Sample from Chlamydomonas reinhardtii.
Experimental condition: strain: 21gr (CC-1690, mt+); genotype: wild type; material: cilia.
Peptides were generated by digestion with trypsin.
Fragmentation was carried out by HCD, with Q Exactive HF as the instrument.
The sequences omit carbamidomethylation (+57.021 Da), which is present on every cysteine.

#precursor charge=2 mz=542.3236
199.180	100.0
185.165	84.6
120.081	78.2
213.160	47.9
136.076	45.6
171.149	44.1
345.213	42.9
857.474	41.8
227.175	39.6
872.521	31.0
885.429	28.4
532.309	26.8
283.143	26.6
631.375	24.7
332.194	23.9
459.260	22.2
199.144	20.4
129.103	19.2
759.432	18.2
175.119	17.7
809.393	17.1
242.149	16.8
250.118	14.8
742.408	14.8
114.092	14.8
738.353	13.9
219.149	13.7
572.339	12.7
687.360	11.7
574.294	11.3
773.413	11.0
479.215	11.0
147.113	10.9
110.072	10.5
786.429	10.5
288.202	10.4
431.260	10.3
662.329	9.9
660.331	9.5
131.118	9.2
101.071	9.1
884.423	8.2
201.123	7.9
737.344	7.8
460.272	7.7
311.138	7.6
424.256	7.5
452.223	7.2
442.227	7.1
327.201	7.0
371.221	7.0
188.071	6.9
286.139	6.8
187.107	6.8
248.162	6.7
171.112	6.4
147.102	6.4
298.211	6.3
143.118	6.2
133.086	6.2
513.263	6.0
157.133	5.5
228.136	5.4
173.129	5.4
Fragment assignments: 147.113 -> y1 +K, 248.162 -> y2 +T, 345.213 -> y3 +P, 459.260 -> y4 +N, 572.339 -> y5 +I, 687.360 -> y6 +D, 786.429 -> y7 +V, 857.474 -> y8 +A, 227.175 -> b2 +II, 298.211 -> b3 +A, 129.103 -> y1-H2O, 327.201 -> y3-H2O, 442.227 -> y4-NH3, 199.180 -> a2, 286.139 -> int. AVD
Proposed sequence: IIAVDINPTK (0.99)
Precursor error: -0.8 ppm
Cleavages seen: 8 of 9
Source protein: S-(hydroxymethyl)glutathione dehydrogenase (CHLRE_12g543350v5, A0A2K3D6Q9)
Residues: 227-236
Species: Chlamydomonas reinhardtii
Measured neutral mass: 1082.633 Da
Order not fixed by the main ion series: none
Another precursor seems to contribute: LVIQVTVGQK/2 at m/z 542.84, with 213.160 -> b2, 332.194 -> y3, 431.260 -> y4, 532.309 -> y5, 631.375 -> y6, 759.432 -> y7, 872.521 -> y8